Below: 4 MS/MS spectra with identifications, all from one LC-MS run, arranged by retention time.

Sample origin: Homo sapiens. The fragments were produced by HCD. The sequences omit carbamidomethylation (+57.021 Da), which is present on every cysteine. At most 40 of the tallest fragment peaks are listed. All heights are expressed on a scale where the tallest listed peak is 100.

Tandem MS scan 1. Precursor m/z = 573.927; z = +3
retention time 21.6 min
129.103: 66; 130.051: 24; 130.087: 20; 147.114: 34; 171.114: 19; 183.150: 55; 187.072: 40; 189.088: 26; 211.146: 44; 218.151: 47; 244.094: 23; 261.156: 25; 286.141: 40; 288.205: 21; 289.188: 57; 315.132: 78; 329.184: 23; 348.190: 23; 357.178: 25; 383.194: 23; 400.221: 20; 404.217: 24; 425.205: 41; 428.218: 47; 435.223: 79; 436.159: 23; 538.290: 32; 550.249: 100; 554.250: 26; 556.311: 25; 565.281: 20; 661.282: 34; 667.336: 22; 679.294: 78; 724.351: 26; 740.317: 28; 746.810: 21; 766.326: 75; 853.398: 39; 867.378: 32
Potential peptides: {"LPPTEEGETSEDSSNK": "secure"}
Molecular formula: C69H110N18O33
Peak labels: y1 (147.114) | y2 (261.156) | y3 (348.190) | y4 (435.223) | y5 (550.249) | y6 (679.294) | y7 (766.326) | y8 (867.378) | b2 (211.146) | b5 (538.290) | b6 (667.336) | b7 (724.351) | b8 (853.398) | y1-H2O (129.103) | y1-NH3 (130.087) | y6-H2O (661.282) | y14-NH3²⁺ (746.810) | a2 (183.150) | internal-EG (187.072) | internal-TS (189.088) | internal-PPTE (425.205) | internal-PPTEE (554.250)

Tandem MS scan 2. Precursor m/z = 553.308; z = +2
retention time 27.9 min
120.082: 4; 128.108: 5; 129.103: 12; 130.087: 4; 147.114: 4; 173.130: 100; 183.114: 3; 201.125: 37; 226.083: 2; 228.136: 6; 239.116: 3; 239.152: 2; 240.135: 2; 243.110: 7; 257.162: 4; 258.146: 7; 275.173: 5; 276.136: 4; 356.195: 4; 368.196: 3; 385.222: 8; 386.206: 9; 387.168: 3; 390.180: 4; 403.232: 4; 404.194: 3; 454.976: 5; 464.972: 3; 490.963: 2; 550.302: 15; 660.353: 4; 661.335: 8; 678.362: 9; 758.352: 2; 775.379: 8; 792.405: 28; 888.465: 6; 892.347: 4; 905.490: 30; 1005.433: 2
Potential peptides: {"TVINQFQQK": "secure"}
Molecular formula: C49H80N14O15
Peak labels: y1 (147.114) | y2 (275.173) | y3 (403.232) | y4 (550.302) | y5 (678.362) | y6 (792.405) | y7 (905.490) | b2 (201.125) | y1-H2O (129.103) | y1-NH3 (130.087) | y2-H2O (257.162) | y2-NH3 (258.146) | y3-H2O (385.222) | y3-NH3 (386.206) | y5-NH3 (661.335) | y6-NH3 (775.379) | y7-NH3 (888.465) | b2-H2O (183.114) | a2 (173.130) | internal-IN (228.136) | internal-NQ (243.110) | internal-QF (276.136) | internal-INQ (356.195) | internal-NQF (390.180) | internal-QFQ (404.194) | Imm-F (120.082)

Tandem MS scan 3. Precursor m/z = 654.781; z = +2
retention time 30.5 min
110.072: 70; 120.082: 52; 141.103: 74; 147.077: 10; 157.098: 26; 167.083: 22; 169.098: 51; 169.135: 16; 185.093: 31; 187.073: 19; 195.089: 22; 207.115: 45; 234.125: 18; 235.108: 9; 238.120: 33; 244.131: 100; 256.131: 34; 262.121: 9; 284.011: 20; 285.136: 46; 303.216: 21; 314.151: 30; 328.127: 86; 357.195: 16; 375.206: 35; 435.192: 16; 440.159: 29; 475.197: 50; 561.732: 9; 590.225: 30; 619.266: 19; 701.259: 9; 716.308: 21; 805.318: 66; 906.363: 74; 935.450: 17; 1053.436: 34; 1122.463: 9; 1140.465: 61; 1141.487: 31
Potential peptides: {"APSFTSQDFHGD": "secure"}
Molecular formula: C57H77N15O21
Peak labels: y3 (328.127) | y4 (475.197) | y5 (590.225) | y7 (805.318) | y8 (906.363) | y9 (1053.436) | y10 (1140.465) | y11²⁺ (619.266) | b2 (169.098) | b3 (256.131) | y6-NH3 (701.259) | y10-H2O (1122.463) | y10-H2O²⁺ (561.732) | b3-H2O (238.120) | a2 (141.103) | internal-PS-CO (157.098) | internal-PS-H2O (167.083) | internal-PS (185.093) | internal-HG (195.089) | internal-SF-CO (207.115) | internal-SF (235.108) | internal-FH (285.136) | Imm-H (110.072) | Imm-F (120.082)

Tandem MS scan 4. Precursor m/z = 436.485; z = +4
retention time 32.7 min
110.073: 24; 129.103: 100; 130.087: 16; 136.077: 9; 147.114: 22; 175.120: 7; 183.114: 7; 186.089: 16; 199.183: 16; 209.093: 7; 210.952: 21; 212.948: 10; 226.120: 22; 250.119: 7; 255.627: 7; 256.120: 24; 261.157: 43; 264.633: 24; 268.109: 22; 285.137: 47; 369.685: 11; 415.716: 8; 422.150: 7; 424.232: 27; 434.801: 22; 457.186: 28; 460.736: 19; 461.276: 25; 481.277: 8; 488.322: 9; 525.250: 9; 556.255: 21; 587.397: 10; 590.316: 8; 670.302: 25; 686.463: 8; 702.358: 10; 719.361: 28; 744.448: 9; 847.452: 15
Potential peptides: {"FHGDVNLLKEESLNK": "secure"}
Molecular formula: C77H123N21O25
Peak labels: y1 (147.114) | y2 (261.157) | y4 (461.276) | y5 (590.316) | y6 (719.361) | y7 (847.452) | y7²⁺ (424.232) | b2 (285.137) | b4 (457.186) | b5 (556.255) | b6 (670.302) | y1-H2O (129.103) | y1-NH3 (130.087) | y7-NH3²⁺ (415.716) | Imm-H (110.073)